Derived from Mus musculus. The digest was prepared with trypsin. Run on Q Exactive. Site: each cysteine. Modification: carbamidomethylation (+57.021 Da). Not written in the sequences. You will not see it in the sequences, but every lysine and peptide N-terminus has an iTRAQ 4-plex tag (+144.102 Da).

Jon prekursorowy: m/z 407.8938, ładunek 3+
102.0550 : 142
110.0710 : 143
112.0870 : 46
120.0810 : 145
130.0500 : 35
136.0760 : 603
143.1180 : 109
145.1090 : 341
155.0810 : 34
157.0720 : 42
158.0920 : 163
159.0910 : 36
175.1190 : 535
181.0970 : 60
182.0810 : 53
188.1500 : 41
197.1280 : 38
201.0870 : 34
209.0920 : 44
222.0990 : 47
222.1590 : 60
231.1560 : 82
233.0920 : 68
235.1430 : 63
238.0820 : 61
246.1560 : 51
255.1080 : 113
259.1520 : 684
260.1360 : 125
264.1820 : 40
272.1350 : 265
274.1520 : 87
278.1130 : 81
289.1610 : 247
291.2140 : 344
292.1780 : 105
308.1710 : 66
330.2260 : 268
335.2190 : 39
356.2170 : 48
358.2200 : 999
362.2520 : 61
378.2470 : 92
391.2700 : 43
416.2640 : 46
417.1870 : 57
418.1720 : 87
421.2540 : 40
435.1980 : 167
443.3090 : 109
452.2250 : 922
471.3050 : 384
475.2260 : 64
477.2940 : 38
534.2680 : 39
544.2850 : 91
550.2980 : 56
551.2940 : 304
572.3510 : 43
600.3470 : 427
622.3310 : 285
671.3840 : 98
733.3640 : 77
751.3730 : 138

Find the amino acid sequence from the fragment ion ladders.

Neutral mass 1220.660 Da (precursor m/z 407.8938, 3+).

y ladder, starting at 19.018 for water plus a proton, read from the C-terminus:
y1 175.1190: +156.1012 = R
y2 289.1610: +114.0420 = N
y3 452.2250: +163.0640 = Y
y4 551.2940: +99.0690 = V
y5 622.3310: +71.0370 = A
y6 751.3730: +129.0420 = E
From the last y ion to the whole peptide (MH+): 470.29 = a gap (residues unknown)

b-ion ladder, read starting at the N-terminus, from a single proton (1.007):
b1 259.1520: +258.1447 = N with the terminal +144.10
b2 358.2200: +99.0680 = V
b3 471.3050: +113.0850 = L/I
b4 600.3470: +129.0420 = E
b5 671.3840: +71.0370 = A

Record: peptide NVIEAVYNR, matched; mass 1220.664 Da, calculated. The ladders do not distinguish L from I.

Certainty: 99%
Peak annotations:
  358.22 b2
  452.23 y3
  259.15 b1
  136.08 imm Y
  175.12 y1
  600.35 b4
  471.31 b3
  145.11 whole tag
  551.29 y4
  622.33 y5
  330.23 a2
  272.14 y2-NH3
  289.16 y2
  435.20 y3-NH3
  158.09 y1-NH3
  102.06 imm E
  751.37 y6
  443.31 a3
  671.38 b5
  231.16 a1
  278.11 YN internal
  733.36 y6-H2O
  112.09 imm R-NH3
  572.35 a4
  534.27 y4-NH3
  201.09 EA internal